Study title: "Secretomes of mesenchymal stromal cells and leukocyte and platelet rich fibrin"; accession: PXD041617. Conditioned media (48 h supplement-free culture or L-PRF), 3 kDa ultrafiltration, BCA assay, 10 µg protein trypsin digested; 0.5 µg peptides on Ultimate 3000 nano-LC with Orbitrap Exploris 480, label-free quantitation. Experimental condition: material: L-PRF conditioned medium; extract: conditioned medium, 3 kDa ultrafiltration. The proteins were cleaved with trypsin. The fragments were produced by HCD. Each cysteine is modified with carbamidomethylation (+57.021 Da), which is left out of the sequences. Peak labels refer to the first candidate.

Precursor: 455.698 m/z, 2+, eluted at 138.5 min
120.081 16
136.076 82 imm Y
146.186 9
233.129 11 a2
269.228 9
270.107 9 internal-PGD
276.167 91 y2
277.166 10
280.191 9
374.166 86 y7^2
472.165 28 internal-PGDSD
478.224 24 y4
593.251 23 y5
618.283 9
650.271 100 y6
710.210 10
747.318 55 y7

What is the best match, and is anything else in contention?
YPGDSDTR (confidence 99%)

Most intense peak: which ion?
The ion at m/z 650.271 is y6, corresponding to the last 6 residues (GDSDTR), charge 1+.

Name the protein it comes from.
Immunoglobulin heavy variable 5-51 (IGHV5-51, A0A0C4DH38), residues 71 to 78.

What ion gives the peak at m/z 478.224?
The signal at m/z 478.224 is annotated y4: the last 4 residues (SDTR), charge 1+.